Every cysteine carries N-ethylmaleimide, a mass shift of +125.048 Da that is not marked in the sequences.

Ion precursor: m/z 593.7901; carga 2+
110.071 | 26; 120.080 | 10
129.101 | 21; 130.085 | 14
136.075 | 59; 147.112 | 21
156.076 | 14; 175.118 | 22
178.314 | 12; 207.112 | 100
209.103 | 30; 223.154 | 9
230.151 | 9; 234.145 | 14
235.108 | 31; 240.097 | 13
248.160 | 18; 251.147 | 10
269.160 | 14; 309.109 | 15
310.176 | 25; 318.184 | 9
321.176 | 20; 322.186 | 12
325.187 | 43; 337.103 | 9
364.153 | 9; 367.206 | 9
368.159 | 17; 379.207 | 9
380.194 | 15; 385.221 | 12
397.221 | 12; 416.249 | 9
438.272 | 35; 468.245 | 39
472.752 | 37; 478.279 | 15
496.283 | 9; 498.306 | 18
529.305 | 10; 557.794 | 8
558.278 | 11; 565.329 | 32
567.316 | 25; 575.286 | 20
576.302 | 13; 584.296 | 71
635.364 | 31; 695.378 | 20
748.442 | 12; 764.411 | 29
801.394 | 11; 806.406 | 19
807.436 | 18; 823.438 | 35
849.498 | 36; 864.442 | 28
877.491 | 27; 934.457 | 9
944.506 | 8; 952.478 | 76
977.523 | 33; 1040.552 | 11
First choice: AYEQQVFSSK (confidence 99%)
Modified residues: none | Chemical formula: C53H79N13O18 | Calculated mass: 1185.5666 Da | Precursor error: -0.8 ppm | Intensity explained: 38% | Observed mass: 1185.566 Da | Cleavage: one end was not made by the enzyme
Fragment matches: a2 207.112, y8 952.478, imm(Y) 136.075, y4 468.245, y7 823.438, b2 235.108, y5 567.316, y1-H2O 129.101, y1 147.112, y6 695.378, y3 321.176, y7-NH3 806.406, y1-NH3 130.085, y2 234.145, y9(2+) 558.278, imm(F) 120.080, y8-H2O 934.457, b3 364.153

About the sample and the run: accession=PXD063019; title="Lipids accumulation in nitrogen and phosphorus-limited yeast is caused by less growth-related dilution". Organisms in this study: Yarrowia lipolytica and Rhodotorula toruloides. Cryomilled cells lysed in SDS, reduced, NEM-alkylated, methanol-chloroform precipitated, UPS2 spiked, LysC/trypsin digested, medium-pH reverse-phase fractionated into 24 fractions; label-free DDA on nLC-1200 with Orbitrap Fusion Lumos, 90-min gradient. Recorded for this sample: strain: IFO0880; material: cells; method: label-free data-dependent acquisition, Orbitrap Fusion Lumos. Digested with trypsin. Fragmentation used: HCD.